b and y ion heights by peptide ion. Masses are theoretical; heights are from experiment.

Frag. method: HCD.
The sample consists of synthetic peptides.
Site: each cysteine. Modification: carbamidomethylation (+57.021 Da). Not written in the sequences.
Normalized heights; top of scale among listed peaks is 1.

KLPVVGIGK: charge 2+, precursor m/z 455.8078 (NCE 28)
- 147.113 0.010 (y1)
- 204.134 0.040 (y2)
- 242.186 0.140 (b2)
- 317.218 0.010 (y3)
- 335.218 0.270 (y7++)
- 374.240 0.070 (y4)
- 391.760 0.010 (y8++)
- 438.307 0.030 (b4)
- 473.308 0.110 (y5)
- 572.377 0.030 (y6)
- 669.429 1.000 (y7)
- 782.513 0.110 (y8)

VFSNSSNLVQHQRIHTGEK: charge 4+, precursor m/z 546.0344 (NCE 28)
- 147.113 0.052 (y1)
- 247.144 0.271 (b2)
- 333.177 0.010 (y3)
- 334.176 0.010 (b3)
- 434.225 0.042 (y4)
- 484.767 0.062 (y8++)
- 520.618 0.021 (y13+++)
- 535.251 0.010 (b5)
- 549.629 0.052 (y14+++)
- 553.297 0.135 (y9++)
- 571.283 0.031 (y5)
- 578.640 0.167 (y15+++)
- 616.654 0.219 (y16+++)
- 616.987 0.219 (b16+++)
- 617.326 0.365 (y10++)
- 645.665 1.000 (y17+++)
- 666.860 0.396 (y11++)
- 694.687 0.354 (y18+++)
- 723.402 0.188 (y12++)
- 780.424 0.271 (y13++)
- 823.940 0.333 (y14++)
- 849.410 0.010 (b8)
- 867.456 0.500 (y15++)
- 924.477 0.115 (y16++)
- 924.977 0.125 (b16++)
- 967.993 0.073 (y17++)

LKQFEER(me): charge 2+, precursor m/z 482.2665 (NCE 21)
- 189.135 0.050 (y1)
- 242.186 0.540 (b2)
- 318.177 0.140 (y2)
- 361.677 0.030 (y5++)
- 370.245 0.180 (b3)
- 425.725 0.450 (y6++)
- 447.220 0.070 (y3)
- 517.313 0.020 (b4)
- 594.288 0.340 (y4)
- 646.356 0.070 (b5)
- 722.347 1.000 (y5)
- 775.398 0.020 (b6)
- 850.442 0.010 (y6)

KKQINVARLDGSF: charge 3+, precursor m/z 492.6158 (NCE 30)
- 129.102 0.170 (b2++)
- 166.086 0.870 (y1)
- 253.118 0.120 (y2)
- 257.197 0.060 (b2)
- 356.229 0.020 (b6++)
- 385.256 0.030 (b3)
- 469.798 0.030 (b8++)
- 498.340 0.030 (b4)
- 526.340 0.020 (b9++)
- 583.854 0.110 (b10++)
- 610.325 0.020 (y11++)
- 612.365 0.420 (b11++)
- 655.881 1.000 (b12++)
- 674.373 0.040 (y12++)
- 694.352 0.060 (y6)
- 765.389 0.220 (y7)
- 864.457 0.070 (y8)

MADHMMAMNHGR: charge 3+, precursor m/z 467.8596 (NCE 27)
- 175.119 0.130 (y1)
- 185.103 0.260 (y3++)
- 203.085 0.230 (b2)
- 232.140 0.380 (y2)
- 242.125 0.170 (y4++)
- 293.609 0.050 (b5++)
- 307.645 0.160 (y5++)
- 318.112 0.080 (b3)
- 343.164 0.130 (y6++)
- 359.129 0.020 (b6++)
- 369.199 0.530 (y3)
- 394.648 0.020 (b7++)
- 408.684 0.150 (y7++)
- 455.171 0.310 (b4)
- 474.204 0.300 (y8++)
- 483.242 0.890 (y4)
- 542.734 0.710 (y9++)
- 585.719 0.020 (b10++)
- 586.211 0.410 (b5)
- 600.247 0.600 (y10++)
- 614.283 0.420 (y5)
- 635.766 1.000 (y11++)
- 685.320 0.520 (y6)
- 717.252 0.230 (b6)
- 788.289 0.520 (b7)
- 816.360 0.500 (y7)
- 919.329 0.120 (b8)
- 947.401 0.350 (y8)
- 1033.372 0.070 (b9)

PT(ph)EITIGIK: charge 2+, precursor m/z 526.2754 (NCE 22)
- 147.113 0.650 (y1)
- 260.197 0.150 (y2)
- 279.074 0.520 (b2)
- 317.218 0.520 (y3)
- 408.117 0.170 (b3)
- 430.302 0.260 (y4)
- 521.201 0.300 (b4)
- 531.350 0.650 (y5)
- 622.248 0.100 (b5)
- 644.434 0.520 (y6)
- 735.332 0.100 (b6)
- 773.477 1.000 (y7)
- 792.354 0.140 (b7)
- 905.438 0.100 (b8)
- 954.491 0.670 (y8)

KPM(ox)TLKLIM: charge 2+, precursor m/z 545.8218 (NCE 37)
- 150.058 0.460 (y1)
- 226.155 0.120 (b2)
- 263.142 0.720 (y2)
- 358.212 0.040 (b6++)
- 373.190 0.110 (b3)
- 414.754 0.840 (b7++)
- 471.296 0.220 (b8++)
- 474.238 0.040 (b4)
- 481.774 0.210 (y8++)
- 504.321 0.080 (y4)
- 587.322 0.700 (b5)
- 715.417 1.000 (b6)
- 718.453 0.050 (y6)
- 828.501 0.730 (b7)
- 962.541 0.080 (y8)